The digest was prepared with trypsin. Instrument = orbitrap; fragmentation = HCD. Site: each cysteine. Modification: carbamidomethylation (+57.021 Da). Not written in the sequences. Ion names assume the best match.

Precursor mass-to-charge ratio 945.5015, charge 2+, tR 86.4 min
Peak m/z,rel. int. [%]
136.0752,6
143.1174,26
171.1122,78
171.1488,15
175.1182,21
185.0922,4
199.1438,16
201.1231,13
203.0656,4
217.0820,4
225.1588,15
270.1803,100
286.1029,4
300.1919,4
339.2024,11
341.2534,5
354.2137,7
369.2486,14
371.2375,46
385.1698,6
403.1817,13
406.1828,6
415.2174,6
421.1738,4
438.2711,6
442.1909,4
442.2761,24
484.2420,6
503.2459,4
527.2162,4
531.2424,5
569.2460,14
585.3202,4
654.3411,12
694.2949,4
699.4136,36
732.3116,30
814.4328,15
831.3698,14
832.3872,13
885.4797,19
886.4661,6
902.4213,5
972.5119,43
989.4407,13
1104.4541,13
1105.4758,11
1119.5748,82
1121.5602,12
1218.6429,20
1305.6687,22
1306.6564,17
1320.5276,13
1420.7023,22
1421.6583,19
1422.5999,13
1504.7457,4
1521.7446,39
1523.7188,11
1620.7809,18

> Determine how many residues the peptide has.
It has 19 residues.

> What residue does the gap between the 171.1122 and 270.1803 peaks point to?
The match is valine (V): gap 99.0681, residue mass 99.0684.

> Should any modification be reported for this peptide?
Modifications to report: none.

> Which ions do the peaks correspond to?
175.1182 y1 +R
371.2375 y3 +PV
442.2761 y4 +A
699.4136 y7 +GSL
814.4328 y8 +D
885.4797 y9 +A
972.5119 y10 +S
1119.5748 y11 +F
1218.6429 y12 +V
1305.6687 y13 +S
1420.7023 y14 +D
1521.7446 y15 +T
171.1122 b2 +AV
270.1803 b3 +V
369.2486 b4 +V
585.3202 b6 +TD
354.2137 y3-NH3
654.3411 b7-H2O
143.1174 a2
341.2534 a4
171.1488 VV-CO internal
199.1438 VV internal
201.1231 VT internal
203.0656 DS internal
217.0820 TD internal
300.1919 VVT internal
403.1817 VTDS internal
415.2174 VVTD internal

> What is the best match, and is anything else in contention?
{"AVVVTDSVFSADGSLAPVR": 0.99}